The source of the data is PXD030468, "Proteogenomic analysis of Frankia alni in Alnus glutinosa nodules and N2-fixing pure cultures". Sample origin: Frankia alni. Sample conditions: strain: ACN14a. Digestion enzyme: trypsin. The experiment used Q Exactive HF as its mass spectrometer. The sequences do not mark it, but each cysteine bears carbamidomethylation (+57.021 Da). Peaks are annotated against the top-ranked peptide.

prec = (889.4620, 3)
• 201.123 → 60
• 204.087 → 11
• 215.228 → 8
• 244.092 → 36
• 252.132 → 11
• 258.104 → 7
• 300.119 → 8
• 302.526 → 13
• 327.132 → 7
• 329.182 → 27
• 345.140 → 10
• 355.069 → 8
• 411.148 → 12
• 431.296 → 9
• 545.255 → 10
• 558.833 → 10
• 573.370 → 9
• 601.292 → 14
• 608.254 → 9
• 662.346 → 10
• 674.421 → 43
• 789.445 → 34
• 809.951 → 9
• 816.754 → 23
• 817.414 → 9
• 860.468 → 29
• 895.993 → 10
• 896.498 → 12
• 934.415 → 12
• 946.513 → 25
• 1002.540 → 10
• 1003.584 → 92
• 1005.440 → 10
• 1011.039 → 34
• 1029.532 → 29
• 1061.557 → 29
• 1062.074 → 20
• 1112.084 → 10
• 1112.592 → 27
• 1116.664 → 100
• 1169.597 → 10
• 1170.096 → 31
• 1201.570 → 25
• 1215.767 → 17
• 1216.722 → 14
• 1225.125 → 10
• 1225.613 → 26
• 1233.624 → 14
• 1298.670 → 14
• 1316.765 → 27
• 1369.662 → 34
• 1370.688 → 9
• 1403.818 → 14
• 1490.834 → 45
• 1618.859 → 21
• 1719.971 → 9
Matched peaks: 201.123 b2 | 244.092 internal QD | 329.182 b3 | 345.140 internal QDT | 431.296 y4 | 545.255 b5 | 558.833 y11^2+ | 573.370 y6 | 674.421 y7 | 789.445 y8 | 809.951 y16^2+ | 860.468 y17^2+ | 895.993 y18^2+ | 896.498 y18^2+ isotope | 946.513 y19^2+ | 1002.540 y20-17^2+ | 1003.584 y10 | 1011.039 y20^2+ | 1061.557 y21^2+ | 1112.084 y22^2+ | 1116.664 y11 | 1169.597 y23^2+ | 1225.125 y24-17^2+ | 1233.624 y24^2+ | 1316.765 y13 | 1403.818 y14 | 1490.834 y15
Proposed peptides:
- TVQDTTETATQSSTVILTDTAAGKVK (0.99)
Elemental formula: C111H192N30O45 | Theoretical neutral mass: 2665.3658 Da | Mass error: -0.6 ppm | Intensity explained: 62% | Bond coverage: 18 of 25 | Species: Frankia alni | Precursor neutral mass: 2665.364 Da | Order not fixed by the main ion series: T1-V2, T14-V15, L17-T18, G23-K26